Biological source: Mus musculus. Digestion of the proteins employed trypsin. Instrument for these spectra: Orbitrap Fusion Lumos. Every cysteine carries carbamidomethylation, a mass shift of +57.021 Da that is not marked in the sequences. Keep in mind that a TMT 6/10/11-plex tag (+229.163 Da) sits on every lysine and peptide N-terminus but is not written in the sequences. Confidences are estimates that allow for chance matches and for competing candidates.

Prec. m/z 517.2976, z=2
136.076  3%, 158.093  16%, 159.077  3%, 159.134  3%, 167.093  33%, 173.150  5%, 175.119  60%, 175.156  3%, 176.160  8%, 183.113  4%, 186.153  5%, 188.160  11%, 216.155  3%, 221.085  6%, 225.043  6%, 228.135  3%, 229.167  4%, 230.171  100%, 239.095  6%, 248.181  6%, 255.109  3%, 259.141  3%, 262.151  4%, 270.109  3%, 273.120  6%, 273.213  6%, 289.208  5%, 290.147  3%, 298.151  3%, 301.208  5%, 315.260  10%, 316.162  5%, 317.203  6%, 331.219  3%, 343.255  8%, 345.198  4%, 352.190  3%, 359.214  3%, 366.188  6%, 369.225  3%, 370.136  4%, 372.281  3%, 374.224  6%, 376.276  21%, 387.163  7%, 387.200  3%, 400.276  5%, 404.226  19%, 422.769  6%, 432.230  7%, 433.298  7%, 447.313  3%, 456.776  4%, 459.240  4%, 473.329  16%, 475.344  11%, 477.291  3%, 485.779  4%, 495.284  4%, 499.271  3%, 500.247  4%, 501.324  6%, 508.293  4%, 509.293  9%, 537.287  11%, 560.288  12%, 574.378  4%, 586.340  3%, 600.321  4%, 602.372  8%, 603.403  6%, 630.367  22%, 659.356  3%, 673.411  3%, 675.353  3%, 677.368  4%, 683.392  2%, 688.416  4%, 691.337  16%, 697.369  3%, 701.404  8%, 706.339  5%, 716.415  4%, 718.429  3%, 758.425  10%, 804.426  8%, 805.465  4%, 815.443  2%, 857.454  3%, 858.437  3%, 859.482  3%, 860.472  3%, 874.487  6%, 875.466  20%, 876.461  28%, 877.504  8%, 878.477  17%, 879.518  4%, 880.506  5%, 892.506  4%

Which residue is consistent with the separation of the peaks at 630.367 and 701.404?
A gap of 71.037 fits alanine (A), residue mass 71.037.

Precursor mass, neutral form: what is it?
1032.581 Da, the result of (m/z minus 1.00728) times 2.

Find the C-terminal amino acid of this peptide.
Arginine [R].

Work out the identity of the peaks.
y1 +R: 175.119
y4 +AGT: 404.226
y7 +GTE: 691.337
b1 +I: 343.255
b2 +G: 400.276
b3 +T: 501.324
b4 +E: 630.367
b5 +A: 701.404
b6 +G: 758.425
y1-NH3: 158.093
y2-NH3: 259.141
y3-NH3: 316.162
y4-NH3: 387.200
b5-H2O: 683.392
a1: 315.260
a2: 372.281
a3: 473.329
a4: 602.372
a5: 673.411
p-H2O++: 508.293
whole tag: 230.171

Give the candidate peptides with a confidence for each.
IGTEAGTR 99%

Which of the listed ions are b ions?
b1, b2, b3, b4, b5 and b6.

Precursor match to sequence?
The error is +3.9 ppm relative to the theoretical m/z of 517.2956.

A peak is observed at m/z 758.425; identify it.
m/z 758.425, ion b6, the first 6 residues (IGTEAG), charge 1+.

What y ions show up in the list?
y1, y4 and y7.